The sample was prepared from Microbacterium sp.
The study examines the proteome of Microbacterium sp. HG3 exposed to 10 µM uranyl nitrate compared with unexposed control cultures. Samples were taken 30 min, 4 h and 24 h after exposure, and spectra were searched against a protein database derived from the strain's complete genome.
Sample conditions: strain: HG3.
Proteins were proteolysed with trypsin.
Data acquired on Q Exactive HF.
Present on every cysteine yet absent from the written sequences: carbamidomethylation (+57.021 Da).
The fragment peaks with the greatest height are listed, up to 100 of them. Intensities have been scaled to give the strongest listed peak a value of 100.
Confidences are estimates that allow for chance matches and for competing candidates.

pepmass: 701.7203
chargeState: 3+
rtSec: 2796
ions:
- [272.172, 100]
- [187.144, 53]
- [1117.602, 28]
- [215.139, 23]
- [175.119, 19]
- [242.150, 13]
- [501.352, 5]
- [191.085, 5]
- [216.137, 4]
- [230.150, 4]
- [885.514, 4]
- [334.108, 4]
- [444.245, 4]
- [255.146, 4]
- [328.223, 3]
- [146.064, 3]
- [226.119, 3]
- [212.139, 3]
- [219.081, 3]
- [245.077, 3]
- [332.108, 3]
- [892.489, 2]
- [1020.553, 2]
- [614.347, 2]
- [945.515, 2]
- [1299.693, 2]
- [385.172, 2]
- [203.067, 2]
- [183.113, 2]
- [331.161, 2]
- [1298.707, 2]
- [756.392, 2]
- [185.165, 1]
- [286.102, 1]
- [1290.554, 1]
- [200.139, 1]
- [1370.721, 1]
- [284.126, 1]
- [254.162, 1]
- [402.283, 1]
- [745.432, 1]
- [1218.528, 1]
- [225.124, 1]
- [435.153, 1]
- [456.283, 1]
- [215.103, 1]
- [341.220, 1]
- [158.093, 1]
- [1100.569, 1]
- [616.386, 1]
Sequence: TILQVDSTKPQFEDVKVR
Posterior probability: 99%
Alternatives: none
Formula: C93H155N25O30
Calculated monoisotopic mass: 2102.1372 Da
Share of listed intensity explained: 52%
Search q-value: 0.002
Specificity: one end was not made by the enzyme
Residues the ladder does not order: T1-I2, V5-K9, F12-D14, K16-V17
Marked peaks:
y1-NH3	158.09
y1	175.12
a2	187.14
int(DS)	203.07
int(TK-H2O)	212.14
int(VD)	215.10
b2	215.14
int(PQ)	226.12
int(TK)	230.15
int(LQ)	242.15
int(ED)	245.08
b3	328.22
int(LQV)	341.22
y3	402.28
b4	456.28
y4	501.35
y10-H2O++	614.35
y7	892.49
y8	1020.55
y9-NH3	1100.57
y9	1117.60